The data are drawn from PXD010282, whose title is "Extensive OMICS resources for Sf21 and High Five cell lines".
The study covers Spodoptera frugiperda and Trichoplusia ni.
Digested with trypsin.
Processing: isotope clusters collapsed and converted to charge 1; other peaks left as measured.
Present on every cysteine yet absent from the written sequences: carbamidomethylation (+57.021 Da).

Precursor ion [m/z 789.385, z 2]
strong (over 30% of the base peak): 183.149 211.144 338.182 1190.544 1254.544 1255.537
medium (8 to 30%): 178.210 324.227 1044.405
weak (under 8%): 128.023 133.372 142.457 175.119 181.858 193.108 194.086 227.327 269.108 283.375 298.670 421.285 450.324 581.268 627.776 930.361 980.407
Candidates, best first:
- PIIPINSM[+15.9949]DQDYR 0.99
Calculated mass: 1576.7555 Da
Explained intensity: 91%
Bonds covered: 8 of 12
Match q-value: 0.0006
Precursor neutral mass: 1576.755 Da
Residues the ladder does not order: P1-I2, S7-D9, Q10-D11
Matched peaks: 175.12 is y1 | 338.18 is y2 | 581.27 is y4 | 930.36 is y7 | 1044.41 is y8 | 1254.54 is y10 | 627.78 is y10++ | 211.14 is b2 | 324.23 is b3 | 421.29 is b4 | 980.41 is y8-CH4SO | 1190.54 is y10-CH4SO | 183.15 is a2 | 1255.54 is y10 iso1